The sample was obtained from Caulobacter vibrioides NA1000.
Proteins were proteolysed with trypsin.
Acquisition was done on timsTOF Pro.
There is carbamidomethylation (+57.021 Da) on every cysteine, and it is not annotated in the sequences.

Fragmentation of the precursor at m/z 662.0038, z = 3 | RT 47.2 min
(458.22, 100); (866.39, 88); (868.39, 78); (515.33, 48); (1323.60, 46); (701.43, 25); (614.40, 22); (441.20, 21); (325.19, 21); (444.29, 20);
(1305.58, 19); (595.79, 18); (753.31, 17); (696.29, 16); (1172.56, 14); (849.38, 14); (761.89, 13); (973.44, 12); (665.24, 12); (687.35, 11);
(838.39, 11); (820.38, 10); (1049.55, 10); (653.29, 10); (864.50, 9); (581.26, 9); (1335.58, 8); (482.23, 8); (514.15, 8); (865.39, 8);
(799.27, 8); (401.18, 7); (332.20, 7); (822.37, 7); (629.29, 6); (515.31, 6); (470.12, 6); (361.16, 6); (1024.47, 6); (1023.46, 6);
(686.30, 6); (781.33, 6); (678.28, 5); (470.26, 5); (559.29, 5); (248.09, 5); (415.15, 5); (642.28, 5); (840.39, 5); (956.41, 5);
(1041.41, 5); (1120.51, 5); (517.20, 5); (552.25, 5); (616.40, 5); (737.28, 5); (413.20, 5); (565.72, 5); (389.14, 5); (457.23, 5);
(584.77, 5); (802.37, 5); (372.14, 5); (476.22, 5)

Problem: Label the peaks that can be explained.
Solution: y4 = 444.29, y5 = 515.33, b5 = 559.29, y6 = 614.40, b6 = 687.35, y7 = 701.43, b7 = 802.37, b9-NH3 = 956.41, b9 = 973.44, b10 = 1120.51

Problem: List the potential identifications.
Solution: VMNTLQDNGFYSVALVGR - 99%

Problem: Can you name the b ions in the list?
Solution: b5, b6, b7, b9 and b10.

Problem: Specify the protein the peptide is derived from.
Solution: TonB accessory protein exbD (exbD, A0A0H3C9Q8), residues 123 to 140.

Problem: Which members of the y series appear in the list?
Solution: y4, y5, y6 and y7.